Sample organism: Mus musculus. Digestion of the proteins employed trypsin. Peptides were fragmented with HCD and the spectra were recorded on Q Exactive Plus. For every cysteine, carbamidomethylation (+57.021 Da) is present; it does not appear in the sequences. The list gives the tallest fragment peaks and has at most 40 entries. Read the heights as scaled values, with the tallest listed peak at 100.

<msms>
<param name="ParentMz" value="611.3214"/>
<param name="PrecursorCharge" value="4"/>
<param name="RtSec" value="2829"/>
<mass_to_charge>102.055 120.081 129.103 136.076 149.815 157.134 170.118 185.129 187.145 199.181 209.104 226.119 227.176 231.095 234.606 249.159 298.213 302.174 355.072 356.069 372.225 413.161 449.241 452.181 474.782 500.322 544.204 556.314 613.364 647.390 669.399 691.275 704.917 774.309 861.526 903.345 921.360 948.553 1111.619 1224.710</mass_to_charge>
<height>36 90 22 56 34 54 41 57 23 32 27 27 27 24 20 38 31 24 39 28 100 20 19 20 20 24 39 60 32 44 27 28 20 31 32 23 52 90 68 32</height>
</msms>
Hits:
1. AHM[+15.9949]GMFTELAILYSK[+86.0368]FKPQK, leaning
2. AHMGM[+15.9949]FTELAILYSK[+86.0368]FKPQK, doubtful
The site of the modification is ambiguous.
Precursor neutral mass: 2441.256 Da
Matched peaks for the first candidate:
- y3, 372.225
- y4, 500.322
- y5, 647.390
- y6, 861.526
- y7, 948.553
- y7(2+), 474.782
- y8, 1111.619
- y8(2+), 556.314
- y9, 1224.710
- y10(2+), 669.399
- y11(2+), 704.917
- b2, 209.104
- b4, 413.161
- b5, 544.204
- b6, 691.275
- b8, 921.360
- y1-H2O, 129.103
- b7-H2O, 774.309
- b8-H2O(2+), 452.181
- internal LA-CO, 157.134
- internal LA, 185.129
- internal IL-CO, 199.181
- internal PQ, 226.119
- internal IL, 227.176
- internal LAI, 298.213
- internal SK[+86.0368], 302.174
- internal SK[+86.0368]F, 449.241
- imm E, 102.055
- imm F, 120.081
- imm Y, 136.076